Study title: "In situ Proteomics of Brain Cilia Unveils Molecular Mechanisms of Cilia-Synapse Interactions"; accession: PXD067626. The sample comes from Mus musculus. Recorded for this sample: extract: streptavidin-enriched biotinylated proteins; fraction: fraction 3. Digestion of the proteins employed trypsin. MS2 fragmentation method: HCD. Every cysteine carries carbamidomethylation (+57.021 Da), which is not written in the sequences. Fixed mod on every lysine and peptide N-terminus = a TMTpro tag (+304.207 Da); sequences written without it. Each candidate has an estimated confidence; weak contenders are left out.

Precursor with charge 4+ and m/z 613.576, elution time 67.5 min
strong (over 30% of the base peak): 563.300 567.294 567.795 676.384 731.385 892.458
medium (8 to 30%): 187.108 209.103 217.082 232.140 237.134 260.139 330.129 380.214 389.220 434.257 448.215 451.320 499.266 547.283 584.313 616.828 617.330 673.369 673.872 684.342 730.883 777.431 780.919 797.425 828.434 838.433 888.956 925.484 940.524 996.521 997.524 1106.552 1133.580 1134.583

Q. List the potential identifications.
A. EEITDVDLVHAQIHVSEGR
Match probability: 99%
Other candidates: nothing close

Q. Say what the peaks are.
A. b2 (563.300); y10(2+) M+1 (567.795); b3 (676.384); b5 (892.458); y10(2+) (567.294); y4 (448.215); y9 M+1 (997.524); y5 (547.283); y9 (996.521); b7 (1106.552); y13(2+) (730.883); y6 (684.342); y10 M+1 (1134.583); b1 (434.257); y2 (232.140); y8 (925.484); y10 (1133.580); b4 (777.431); y7 (797.425); TD internal (217.082); HA internal (209.103); y11(2+) (616.828); VH internal (237.134); DVD internal (330.129); y12(2+) (673.369); VS internal (187.108)

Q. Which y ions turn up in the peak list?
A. y2, y4, y5, y6, y7, y8, y9, y10, y11, y12 and y13.